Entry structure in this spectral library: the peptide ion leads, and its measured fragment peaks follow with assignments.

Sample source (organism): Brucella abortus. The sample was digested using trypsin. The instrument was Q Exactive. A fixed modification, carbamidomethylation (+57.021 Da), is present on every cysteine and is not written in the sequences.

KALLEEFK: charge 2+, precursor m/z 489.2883
120.081  88 [immonium F], 129.103  100 [y1-H2O]
130.087  20 [y1-NH3], 136.076  14
147.113  29 [y1], 155.118  11
156.076  3, 175.119  18
182.130  6 [b2-H2O], 183.114  14 [b2-NH3]
185.129  5 [AL internal], 195.088  27
199.181  11, 200.140  4 [b2]
211.564  11, 227.145  8
232.115  3, 233.165  10
234.099  3, 243.135  10 [LE internal]
259.094  3 [EE internal], 276.140  19
277.137  5, 294.182  50 [y2]
295.182  4, 296.167  6
313.223  3 [b3], 372.177  13 [LEE internal]
405.215  15 [y3-H2O], 418.995  4
423.224  12 [y3], 426.309  4 [b4]
427.258  3 [ALLE internal], 438.226  4
474.245  19, 480.781  9 [prec-NH3 2+]
481.276  4, 485.256  13
514.301  12, 552.266  18 [y4]
587.327  31, 588.330  43
627.383  4, 665.354  31 [y5]
682.465  22, 684.393  10 [b6]
700.407  12, 701.414  24
765.509  4, 778.438  45 [y6]
783.503  9, 831.457  4 [b7]
840.528  19, 848.479  6
849.473  73 [y7]
Confidence: secure

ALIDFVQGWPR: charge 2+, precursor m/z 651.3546
120.081  11 [immonium F], 152.057  14
157.134  58 [a2], 167.056  9
185.129  49 [b2], 272.171  16 [y2]
355.068  10, 359.029  61
429.091  10, 500.046  11
515.273  39 [y4], 643.329  47 [y5]
742.401  41 [y6], 889.469  48 [y7]
1004.501  100 [y8], 1005.490  37
1117.576  45 [y9]
Confidence: secure